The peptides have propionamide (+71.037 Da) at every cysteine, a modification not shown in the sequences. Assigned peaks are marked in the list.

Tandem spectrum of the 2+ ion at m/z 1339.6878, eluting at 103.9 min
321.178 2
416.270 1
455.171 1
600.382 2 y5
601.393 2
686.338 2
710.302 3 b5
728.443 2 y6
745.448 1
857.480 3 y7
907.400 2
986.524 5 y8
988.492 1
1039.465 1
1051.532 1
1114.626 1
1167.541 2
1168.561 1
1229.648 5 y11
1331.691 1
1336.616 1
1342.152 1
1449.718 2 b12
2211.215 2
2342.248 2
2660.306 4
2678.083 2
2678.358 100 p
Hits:
1. YCMQLSQIQGLIGSVEEQLAQLR | probable
Precursor mass error: +1.6 ppm; Share of listed intensity explained: 79%; Bonds covered: 6 of 22; Species: Homo sapiens; Precursor neutral mass: 2677.361 Da

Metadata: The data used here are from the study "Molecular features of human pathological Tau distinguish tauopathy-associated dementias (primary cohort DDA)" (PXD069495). The sample is from Homo sapiens. Conditions of this sample: material: cerebral cortex; clinical group: Alzheimer disease; extract: sarkosyl-insoluble fraction. Protein digestion was performed with trypsin. Instrument | timsTOF Pro.